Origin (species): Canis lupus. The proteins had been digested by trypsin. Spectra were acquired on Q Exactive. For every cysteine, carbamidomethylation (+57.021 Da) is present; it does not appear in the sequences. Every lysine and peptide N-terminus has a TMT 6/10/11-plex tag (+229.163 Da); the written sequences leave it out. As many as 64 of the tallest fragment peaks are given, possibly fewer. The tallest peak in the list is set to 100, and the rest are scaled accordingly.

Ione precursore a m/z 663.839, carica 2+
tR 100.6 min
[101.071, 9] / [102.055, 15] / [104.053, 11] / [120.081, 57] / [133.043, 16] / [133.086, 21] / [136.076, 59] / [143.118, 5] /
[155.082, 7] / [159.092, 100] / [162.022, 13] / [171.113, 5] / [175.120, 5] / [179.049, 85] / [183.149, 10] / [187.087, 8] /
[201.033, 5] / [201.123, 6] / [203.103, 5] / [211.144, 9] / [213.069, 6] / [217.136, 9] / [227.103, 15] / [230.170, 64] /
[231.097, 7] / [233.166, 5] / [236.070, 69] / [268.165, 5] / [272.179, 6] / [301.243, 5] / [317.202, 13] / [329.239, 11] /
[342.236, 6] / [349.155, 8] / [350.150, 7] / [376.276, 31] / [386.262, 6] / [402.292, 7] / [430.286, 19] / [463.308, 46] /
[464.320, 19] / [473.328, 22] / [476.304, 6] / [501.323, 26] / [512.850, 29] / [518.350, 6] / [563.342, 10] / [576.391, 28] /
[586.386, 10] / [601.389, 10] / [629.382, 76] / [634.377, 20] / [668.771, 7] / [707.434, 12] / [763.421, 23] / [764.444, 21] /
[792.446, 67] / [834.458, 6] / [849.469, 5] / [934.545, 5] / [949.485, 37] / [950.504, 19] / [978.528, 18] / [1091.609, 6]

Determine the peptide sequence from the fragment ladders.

The precursor has m/z 663.839 and charge 2+, which gives a neutral mass of 1325.663 Da.

The y series goes from the C-terminus, and its starting value is water plus a proton (19.018):
y1 179.049: +160.031 = C(+57.02)
y2 236.070: +57.021 = G
y3 349.155: +113.085 = L/I
Last y ion to whole peptide (MH+): 977.52 = a stretch that the mass alone does not identify

b series, N-terminal end first, starting from the mass of a proton (1.007):
b1 317.202: +316.195 = S with the terminal +229.16
b2 430.286: +113.084 = L/I
b3 501.323: +71.037 = A
b4 629.382: +128.059 = Q
b5 792.446: +163.064 = Y
b6 978.528: +186.082 = W
b7 1091.609: +113.081 = L/I
End of the b ladder to MH+ - H2O: 217.05 = possibly C(+57.02) + G

With a calculated mass of 1325.664 Da, SIAQYWLGC is the matched peptide. The ladders do not distinguish L from I.

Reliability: 99%
Peak annotations: [(179.05, "y1 +C"), (236.07, "y2 +G"), (349.16, "y3 +L"), (317.20, "b1 +S"), (430.29, "b2 +I"), (501.32, "b3 +A"), (629.38, "b4 +Q"), (792.45, "b5 +Y"), (978.53, "b6 +W"), (1091.61, "b7 +L"), (402.29, "a2"), (473.33, "a3"), (601.39, "a4"), (143.12, "int. LG-CO"), (171.11, "int. LG"), (350.15, "int. YW"), (101.07, "Imm-Q"), (133.04, "Imm-C(cam)"), (136.08, "Imm-Y"), (159.09, "Imm-W"), (230.17, "cleaved tag")]